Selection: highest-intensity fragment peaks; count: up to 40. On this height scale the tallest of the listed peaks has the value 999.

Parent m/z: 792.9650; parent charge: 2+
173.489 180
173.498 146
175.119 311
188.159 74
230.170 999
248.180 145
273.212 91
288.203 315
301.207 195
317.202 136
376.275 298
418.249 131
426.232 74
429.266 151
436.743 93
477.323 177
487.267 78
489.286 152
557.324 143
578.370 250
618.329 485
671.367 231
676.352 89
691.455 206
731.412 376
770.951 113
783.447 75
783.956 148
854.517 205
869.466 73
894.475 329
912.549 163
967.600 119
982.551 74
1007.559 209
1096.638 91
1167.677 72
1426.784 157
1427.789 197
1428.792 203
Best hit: [+229.1629]-STAELYLTTK[+229.1629] [very strong]
Mods: a TMT 6/10/11-plex tag on the N-terminus and a TMT 6/10/11-plex tag on K10; Precursor error: -1.4 ppm; Explained intensity: 57%; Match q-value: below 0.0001; Protein: Titin (A0A480SN35); Location: 4384-4393; Species: Sus scrofa; Residues the ladder does not order: none
Ion assignments:
230.17	cleaved tag
317.20	b1
376.28	y1
418.25	b2
477.32	y2
489.29	b3
578.37	y3
618.33	b4
691.46	y4
731.41	b5
783.96	parent-18(2+)
854.52	y5
894.48	b6
967.60	y6
1007.56	b7
1096.64	y7
1167.68	y8
Apparently also in the isolation window: [+229.1629]-AQQNPTLLAELR/2 at m/z 791.96, with y1 175.12, y2 288.20, b2 429.27, b3 557.32, b4 671.37, b6 869.47, y8 912.55, b7 982.55

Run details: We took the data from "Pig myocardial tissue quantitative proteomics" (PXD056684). Sampled organism(s): Sus scrofa domesticus. Sample conditions: strain: Large White; material: myocardial tissue. Peptides were produced with trypsin as the protease. Spectra from Orbitrap Fusion, fragmentation method HCD.